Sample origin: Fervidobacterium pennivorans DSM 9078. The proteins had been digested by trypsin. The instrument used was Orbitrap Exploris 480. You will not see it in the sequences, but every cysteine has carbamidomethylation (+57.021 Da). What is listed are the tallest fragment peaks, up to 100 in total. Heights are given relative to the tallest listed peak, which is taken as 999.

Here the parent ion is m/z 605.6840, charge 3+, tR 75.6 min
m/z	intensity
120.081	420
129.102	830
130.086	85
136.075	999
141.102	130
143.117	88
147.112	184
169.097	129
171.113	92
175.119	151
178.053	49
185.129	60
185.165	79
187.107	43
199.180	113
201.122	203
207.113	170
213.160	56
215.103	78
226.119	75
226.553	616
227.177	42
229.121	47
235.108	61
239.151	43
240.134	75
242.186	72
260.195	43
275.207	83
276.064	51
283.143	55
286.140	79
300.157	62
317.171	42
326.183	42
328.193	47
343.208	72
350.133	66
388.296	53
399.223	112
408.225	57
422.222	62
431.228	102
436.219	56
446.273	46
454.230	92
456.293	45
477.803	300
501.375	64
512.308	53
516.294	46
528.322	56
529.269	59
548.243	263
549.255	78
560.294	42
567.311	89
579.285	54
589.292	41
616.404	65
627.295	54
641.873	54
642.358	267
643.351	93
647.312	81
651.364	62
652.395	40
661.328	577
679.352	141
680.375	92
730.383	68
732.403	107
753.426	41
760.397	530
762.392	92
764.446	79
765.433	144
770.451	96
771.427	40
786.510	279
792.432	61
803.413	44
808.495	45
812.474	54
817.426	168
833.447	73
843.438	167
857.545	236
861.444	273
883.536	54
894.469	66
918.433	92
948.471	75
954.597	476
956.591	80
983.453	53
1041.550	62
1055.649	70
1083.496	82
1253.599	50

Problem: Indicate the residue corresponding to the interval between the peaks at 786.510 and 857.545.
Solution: The separation is 71.035, consistent with alanine (A) at residue mass 71.037.

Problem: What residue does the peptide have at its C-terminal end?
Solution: Lysine, symbol K.

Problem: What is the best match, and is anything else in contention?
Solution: ERFDLVTPAGLDLLKK
Confidence: very strong
Other possibilities: n/a

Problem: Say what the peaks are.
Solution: 129.102 [y1-H2O]; 661.328 [b5]; 760.397 [b6]; 954.597 [y9]; 120.081 [immonium F]; 477.803 [y9++]; 786.510 [y7]; 861.444 [b7]; 548.243 [b4]; 857.545 [y8]; 147.112 [y1]; 843.438 [b7-H2O]; 399.223 [int(GLDL)]; 732.403 [a6]; 431.228 [b7++]; 454.230 [int(PAGLD)]; 567.311 [int(PAGLDL)]; 130.086 [y1-NH3]; 275.207 [y2]; 286.140 [int(GLD)]; 226.119 [int(PAG)]; 833.447 [a7]; 1055.649 [y10]; 616.404 [y5]; 501.375 [y4]; 422.222 [b7-H2O++]; 528.322 [y10++]; 388.296 [y3]
Probable co-eluting peptide: YADVLAVTDHCYFLK (3+, m/z 605.63): 235.108 [b2]; 260.195 [y2]; 350.133 [b3]; 948.471 [b9]; 1083.496 [y8]; 1253.599 [y10]